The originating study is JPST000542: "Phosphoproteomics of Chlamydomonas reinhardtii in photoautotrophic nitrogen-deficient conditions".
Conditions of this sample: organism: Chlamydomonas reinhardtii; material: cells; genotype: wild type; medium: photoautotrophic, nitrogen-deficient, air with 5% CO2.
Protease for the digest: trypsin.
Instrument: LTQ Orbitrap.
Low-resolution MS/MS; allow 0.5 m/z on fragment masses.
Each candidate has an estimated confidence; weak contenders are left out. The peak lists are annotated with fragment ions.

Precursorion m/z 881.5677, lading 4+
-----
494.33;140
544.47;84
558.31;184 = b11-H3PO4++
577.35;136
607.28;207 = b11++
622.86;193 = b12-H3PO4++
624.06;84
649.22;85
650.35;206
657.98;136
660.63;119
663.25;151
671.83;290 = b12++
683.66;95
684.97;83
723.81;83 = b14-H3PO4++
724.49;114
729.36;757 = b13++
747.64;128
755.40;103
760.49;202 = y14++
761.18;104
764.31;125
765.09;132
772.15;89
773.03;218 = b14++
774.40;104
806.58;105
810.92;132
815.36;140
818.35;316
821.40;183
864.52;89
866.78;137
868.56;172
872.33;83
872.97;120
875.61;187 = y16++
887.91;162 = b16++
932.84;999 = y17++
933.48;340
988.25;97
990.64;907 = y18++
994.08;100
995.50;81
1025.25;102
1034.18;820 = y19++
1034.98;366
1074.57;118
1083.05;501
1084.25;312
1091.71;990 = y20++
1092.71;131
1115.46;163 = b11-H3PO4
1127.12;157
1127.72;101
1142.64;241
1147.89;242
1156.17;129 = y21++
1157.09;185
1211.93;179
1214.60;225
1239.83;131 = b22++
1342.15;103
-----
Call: AAAKDDS[+79.9663]DDDEEDSDDDDDDEDMEEAKPAAAK
Assignment confidence: fairly confident
Competing matches: n/a
Modifications: phosphorylation on S7
Elemental formula: C132H200N35O74PS
Monoisotopic mass: 3522.2421 Da
Precursor error: -0.1 ppm
Backbone bonds with an ion: 8 of 31
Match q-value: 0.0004
Order taken from the database: A1-E11, D19-D22, M23-K32